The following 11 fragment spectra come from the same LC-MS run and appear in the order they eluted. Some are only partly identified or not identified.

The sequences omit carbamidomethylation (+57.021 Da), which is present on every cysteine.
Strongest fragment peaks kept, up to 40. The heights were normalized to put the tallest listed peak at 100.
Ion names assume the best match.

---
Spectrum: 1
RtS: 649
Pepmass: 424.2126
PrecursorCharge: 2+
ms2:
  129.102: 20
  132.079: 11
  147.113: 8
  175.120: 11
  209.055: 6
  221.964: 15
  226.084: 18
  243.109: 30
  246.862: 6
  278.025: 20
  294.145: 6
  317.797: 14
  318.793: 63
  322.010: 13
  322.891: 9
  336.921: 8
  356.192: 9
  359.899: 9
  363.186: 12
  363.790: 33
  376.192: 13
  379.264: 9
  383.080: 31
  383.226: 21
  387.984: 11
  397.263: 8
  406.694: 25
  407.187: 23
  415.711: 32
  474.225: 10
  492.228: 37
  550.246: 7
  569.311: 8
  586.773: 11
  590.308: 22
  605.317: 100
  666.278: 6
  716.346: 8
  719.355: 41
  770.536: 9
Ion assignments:
147.11 y1
363.19 y3
492.23 y4
605.32 y5
243.11 b2
356.19 b3
129.10 y1-H2O
716.35 y6-NH3
226.08 b2-NH3
Interpretation: NQIESEK
Certainty: more likely than not, 75%
Could also be: anything else (less likely, 25%)
Precursor neutral mass: 846.411 Da

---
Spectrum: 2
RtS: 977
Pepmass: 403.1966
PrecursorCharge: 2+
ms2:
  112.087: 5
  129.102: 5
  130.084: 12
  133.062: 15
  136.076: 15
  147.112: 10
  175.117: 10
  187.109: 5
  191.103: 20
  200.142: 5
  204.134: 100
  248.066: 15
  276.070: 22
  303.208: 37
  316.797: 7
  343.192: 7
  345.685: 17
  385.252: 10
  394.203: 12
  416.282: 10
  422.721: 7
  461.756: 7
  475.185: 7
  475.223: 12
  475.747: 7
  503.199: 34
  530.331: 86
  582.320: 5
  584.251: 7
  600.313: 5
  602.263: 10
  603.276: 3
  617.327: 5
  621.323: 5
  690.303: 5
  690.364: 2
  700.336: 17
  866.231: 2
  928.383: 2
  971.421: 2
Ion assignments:
147.11 y1
204.13 y2
303.21 y3
416.28 y4
530.33 y5
690.36 y6
345.69 y6^2
276.07 b2
503.20 b4
602.26 b5
129.10 y1-H2O
130.08 y1-NH3
187.11 y2-NH3
584.25 b5-H2O
248.07 a2
Interpretation: DCNLVGK
Certainty: highly likely, 95%
Mods: only the fixed ones; Precursor neutral mass: 804.379 Da; Order not fixed by the main ion series: none

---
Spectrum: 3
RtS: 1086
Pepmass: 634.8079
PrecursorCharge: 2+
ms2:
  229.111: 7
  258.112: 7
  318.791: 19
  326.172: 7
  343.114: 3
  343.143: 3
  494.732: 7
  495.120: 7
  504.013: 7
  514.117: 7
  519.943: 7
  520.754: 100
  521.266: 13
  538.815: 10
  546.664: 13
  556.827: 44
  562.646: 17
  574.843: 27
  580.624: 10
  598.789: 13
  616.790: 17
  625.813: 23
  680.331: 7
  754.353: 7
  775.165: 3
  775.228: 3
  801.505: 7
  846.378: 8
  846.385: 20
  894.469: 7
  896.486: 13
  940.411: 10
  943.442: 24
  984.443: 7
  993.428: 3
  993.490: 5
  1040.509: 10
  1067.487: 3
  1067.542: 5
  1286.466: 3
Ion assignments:
846.39 y7
943.44 y8
1040.51 y9
520.75 y9^2
326.17 b3
625.81 precursor-H2O^2
Interpretation: DIPPPTEDQTR
Certainty: about even, 40%
Could also be: anything else (about even, 60%)
Precursor neutral mass: 1267.601 Da

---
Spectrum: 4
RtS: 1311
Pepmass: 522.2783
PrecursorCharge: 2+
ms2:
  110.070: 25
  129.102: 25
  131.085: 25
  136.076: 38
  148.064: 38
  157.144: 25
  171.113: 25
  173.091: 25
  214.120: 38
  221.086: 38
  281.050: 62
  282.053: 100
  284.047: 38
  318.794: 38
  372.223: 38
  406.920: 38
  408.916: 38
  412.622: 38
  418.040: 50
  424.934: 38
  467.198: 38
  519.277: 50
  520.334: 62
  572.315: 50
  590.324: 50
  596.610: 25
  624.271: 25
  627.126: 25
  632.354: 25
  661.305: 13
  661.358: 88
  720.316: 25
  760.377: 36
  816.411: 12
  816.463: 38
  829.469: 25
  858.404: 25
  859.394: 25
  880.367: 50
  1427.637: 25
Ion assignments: no assignments
Interpretation: unidentified
Precursor neutral mass: 1042.542 Da

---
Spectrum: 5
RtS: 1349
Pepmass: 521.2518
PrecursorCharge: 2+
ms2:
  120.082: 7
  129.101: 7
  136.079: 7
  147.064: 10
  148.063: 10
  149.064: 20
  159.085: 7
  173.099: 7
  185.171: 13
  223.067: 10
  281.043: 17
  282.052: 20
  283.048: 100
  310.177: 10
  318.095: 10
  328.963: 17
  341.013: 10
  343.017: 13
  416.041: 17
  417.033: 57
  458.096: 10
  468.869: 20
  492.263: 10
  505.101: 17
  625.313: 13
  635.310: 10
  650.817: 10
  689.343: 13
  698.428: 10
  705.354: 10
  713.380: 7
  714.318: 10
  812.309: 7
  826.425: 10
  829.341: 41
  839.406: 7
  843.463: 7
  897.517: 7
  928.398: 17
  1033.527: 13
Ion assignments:
310.18 y2
714.32 y6
829.34 y7
928.40 y8
129.10 y1-H2O
812.31 y7-NH3
136.08 immonium Y
Interpretation: IVDMGTDYK
Certainty: more likely than not, 80%
Could also be: anything else (less likely, 20%)
Precursor neutral mass: 1040.489 Da

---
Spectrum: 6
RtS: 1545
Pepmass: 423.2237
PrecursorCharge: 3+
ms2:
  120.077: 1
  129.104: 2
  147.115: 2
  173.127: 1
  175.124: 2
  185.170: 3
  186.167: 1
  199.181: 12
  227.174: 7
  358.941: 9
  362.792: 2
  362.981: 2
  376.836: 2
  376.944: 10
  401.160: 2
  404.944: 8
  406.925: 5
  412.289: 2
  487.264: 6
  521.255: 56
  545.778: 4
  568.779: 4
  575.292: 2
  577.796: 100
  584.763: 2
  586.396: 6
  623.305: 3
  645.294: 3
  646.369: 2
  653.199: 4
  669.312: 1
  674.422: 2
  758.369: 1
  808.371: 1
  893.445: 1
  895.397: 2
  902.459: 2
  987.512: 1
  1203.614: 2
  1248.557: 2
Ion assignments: no assignments
Interpretation: unassigned
Precursor neutral mass: 1266.649 Da

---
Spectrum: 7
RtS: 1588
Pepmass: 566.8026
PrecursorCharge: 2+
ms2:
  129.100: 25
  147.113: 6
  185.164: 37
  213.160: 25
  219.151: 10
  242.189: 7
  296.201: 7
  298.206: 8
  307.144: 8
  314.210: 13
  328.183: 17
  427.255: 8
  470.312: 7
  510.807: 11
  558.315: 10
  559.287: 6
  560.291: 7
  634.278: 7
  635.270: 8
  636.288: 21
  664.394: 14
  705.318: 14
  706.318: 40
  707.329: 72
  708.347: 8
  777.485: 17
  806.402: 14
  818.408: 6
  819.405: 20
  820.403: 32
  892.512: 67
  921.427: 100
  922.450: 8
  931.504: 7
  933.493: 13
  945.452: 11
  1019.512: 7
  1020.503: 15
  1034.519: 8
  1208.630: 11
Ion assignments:
147.11 y1
707.33 y8
1019.51 y11
213.16 b2
185.16 a2
Interpretation: LVVNANSGGSSK
Certainty: more likely than not, 80%
Could also be: anything else (less likely, 20%)
Precursor neutral mass: 1131.591 Da

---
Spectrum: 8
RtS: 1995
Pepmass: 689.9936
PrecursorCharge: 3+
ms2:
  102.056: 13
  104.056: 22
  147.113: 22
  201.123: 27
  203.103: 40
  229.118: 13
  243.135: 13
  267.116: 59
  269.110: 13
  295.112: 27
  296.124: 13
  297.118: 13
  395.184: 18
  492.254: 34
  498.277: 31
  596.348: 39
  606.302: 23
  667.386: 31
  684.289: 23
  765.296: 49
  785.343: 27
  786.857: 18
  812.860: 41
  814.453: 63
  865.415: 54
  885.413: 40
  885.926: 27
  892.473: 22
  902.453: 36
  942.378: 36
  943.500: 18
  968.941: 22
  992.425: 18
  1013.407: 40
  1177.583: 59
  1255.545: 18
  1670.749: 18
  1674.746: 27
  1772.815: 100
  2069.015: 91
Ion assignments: no assignments
Interpretation: no reliable match
Precursor neutral mass: 2066.959 Da
Several fragments fit a peptide of similar m/z: ASHAESTEEALEFALQHAK, 3+, precursor 690.34. Ions: y1 147.11, y5 596.35, y6 667.39, y7 814.45, b9 942.38, y8 943.50, b12 1255.55

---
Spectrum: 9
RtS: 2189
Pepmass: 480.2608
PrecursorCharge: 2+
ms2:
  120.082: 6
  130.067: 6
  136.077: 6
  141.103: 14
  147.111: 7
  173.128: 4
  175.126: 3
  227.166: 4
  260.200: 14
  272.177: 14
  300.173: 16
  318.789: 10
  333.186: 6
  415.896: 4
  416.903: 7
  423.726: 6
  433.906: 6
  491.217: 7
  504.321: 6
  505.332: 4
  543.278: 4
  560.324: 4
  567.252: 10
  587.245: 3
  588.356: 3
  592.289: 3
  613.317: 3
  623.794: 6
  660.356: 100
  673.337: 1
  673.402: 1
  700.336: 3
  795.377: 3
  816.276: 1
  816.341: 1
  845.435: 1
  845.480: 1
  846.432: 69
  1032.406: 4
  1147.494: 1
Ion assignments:
147.11 y1
260.20 y2
660.36 y6
846.43 y7
423.73 y7^2
300.17 b2
700.34 b6
272.18 a2
Interpretation: IWGLDDLK
Certainty: less likely, 35%
Could also be: anything else (more likely than not, 65%)
Precursor neutral mass: 958.507 Da

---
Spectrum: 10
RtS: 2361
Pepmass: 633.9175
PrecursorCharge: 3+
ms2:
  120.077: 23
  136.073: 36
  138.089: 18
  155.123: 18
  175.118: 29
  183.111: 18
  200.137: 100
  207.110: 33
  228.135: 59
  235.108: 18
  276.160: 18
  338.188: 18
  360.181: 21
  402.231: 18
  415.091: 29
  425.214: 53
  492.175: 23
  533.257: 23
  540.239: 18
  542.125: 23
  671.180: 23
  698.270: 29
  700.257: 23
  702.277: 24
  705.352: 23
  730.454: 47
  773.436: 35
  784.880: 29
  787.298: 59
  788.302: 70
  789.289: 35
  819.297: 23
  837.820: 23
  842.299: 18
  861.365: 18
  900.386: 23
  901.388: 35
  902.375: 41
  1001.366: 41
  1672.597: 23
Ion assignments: no assignments
Interpretation: unassigned
Precursor neutral mass: 1898.731 Da

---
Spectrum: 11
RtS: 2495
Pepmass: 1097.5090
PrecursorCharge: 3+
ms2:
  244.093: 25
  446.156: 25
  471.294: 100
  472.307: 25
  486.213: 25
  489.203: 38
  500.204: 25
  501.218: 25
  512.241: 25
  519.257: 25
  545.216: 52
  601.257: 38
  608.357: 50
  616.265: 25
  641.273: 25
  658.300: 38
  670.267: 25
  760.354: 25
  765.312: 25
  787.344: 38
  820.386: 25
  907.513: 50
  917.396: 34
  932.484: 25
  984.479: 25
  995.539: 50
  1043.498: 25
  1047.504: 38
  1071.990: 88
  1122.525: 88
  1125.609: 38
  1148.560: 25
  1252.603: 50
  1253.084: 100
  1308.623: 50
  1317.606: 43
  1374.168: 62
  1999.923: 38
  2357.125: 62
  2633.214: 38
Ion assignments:
471.29 y4
608.36 y5
907.51 y7
1125.61 y9
1043.50 y18^2
1071.99 y19^2
1122.53 y20^2
2357.13 y21
1252.60 y22^2
2633.21 y23
545.22 b5
658.30 b6
787.34 b7
1047.50 b9
1148.56 b10
1308.62 y23-NH3^2
641.27 b6-NH3
917.40 b8-NH3
244.09 internal NE
446.16 internal SDNE
Interpretation: VSDNELEFITGSDQIDDESAMSLWHPNLK
Certainty: highly likely, 90%
Mods: none; Protein: fructokinase (CEY00_Acc02141, A0A2R6RY29); Precursor neutral mass: 3289.505 Da; Order not fixed by the main ion series: V1-E5, S12-A20, M21-S22, L23-W24, P26-K29

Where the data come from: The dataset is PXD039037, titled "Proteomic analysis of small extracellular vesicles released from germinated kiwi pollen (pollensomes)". Sample from Actinidia chinensis. Extracellular vesicles (pollensomes) were isolated from the medium of kiwi pollen germinated in vitro and profiled by proteomics. The aim was to characterise the vesicle proteome and its markers such as ALIX homolog. Recorded for this sample: material: extracellular vesicles from pollen; treatment: germinated pollen; medium: germination medium (10% sucrose, boric acid, calcium nitrate). Cleavage enzyme: trypsin. Instrument | TripleTOF 6600.